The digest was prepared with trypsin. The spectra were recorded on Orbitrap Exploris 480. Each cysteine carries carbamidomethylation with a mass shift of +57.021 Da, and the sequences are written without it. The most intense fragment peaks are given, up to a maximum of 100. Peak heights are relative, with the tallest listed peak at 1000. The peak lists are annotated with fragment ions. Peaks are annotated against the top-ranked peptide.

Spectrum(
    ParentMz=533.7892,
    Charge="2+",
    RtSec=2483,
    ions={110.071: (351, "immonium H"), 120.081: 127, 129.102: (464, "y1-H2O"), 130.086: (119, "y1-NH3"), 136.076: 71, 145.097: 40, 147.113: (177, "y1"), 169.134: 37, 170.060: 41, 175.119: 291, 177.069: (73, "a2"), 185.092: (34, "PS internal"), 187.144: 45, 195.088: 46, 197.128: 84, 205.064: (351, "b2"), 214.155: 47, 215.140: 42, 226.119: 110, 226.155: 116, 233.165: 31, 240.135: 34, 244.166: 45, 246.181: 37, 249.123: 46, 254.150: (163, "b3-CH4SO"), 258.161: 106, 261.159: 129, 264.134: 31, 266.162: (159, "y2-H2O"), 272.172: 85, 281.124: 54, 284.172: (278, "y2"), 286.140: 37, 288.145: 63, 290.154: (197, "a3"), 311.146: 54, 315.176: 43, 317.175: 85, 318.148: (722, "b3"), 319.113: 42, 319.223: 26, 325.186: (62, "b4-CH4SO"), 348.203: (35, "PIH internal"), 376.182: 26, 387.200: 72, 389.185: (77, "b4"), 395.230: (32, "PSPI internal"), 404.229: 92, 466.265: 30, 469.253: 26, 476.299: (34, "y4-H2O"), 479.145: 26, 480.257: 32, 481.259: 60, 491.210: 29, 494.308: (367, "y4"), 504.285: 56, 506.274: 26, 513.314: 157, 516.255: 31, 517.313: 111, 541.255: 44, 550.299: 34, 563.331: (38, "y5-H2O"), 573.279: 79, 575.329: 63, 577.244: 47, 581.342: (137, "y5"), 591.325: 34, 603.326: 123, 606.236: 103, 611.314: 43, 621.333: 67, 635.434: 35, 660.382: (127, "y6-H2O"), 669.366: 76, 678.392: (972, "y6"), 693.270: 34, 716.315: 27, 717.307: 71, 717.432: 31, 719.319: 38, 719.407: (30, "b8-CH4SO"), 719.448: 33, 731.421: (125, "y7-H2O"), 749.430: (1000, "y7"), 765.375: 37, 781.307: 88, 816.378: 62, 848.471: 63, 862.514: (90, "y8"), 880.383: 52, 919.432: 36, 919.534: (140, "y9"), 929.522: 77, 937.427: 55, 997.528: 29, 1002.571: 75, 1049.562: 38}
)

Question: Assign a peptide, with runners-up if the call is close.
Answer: M[Oxidation]GIAPSPIHK
Match probability: 99%

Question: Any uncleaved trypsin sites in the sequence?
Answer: Count: 0.

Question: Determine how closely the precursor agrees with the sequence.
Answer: theoretical_mz=533.7893; error=-0.2 ppm.